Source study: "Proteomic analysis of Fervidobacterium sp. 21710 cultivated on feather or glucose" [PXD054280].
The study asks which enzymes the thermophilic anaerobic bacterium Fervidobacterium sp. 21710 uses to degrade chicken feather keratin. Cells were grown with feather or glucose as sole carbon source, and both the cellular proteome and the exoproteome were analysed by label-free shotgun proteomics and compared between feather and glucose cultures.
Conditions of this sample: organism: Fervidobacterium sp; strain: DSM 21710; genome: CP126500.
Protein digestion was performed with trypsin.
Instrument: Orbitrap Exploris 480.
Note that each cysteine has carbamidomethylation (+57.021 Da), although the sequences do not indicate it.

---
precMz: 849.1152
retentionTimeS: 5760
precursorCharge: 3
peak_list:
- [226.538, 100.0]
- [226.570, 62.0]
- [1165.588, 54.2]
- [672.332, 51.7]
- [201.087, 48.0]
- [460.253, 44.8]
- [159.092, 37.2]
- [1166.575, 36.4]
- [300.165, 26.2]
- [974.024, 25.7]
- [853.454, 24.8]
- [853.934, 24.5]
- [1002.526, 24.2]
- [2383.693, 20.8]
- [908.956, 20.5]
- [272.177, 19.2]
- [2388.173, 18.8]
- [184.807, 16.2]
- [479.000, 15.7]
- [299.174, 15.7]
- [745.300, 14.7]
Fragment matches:
immonium W	159.092
b2	201.087
y2	272.177
LQG internal	299.174
y4	460.253
y6	672.332
y15²⁺	853.454
y16-NH3²⁺	908.956
y17²⁺	974.024
y9	1002.526
y10	1165.588
Candidate peptides:
#1 AEVWLLQGIEQIYTTKPDTSPR: 0.90
PTMs: none
Calculated mass: 2544.3224 Da
Precursor error: +0.5 ppm
Bond coverage: 8 of 21
Protein: pullulanase (pulA, Q9XDB5)
Residues the ladder does not order: A1-E2, V3-L5, L6-Q7, G8-I12, T14-K16, P17-D18, T19-S20, P21-R22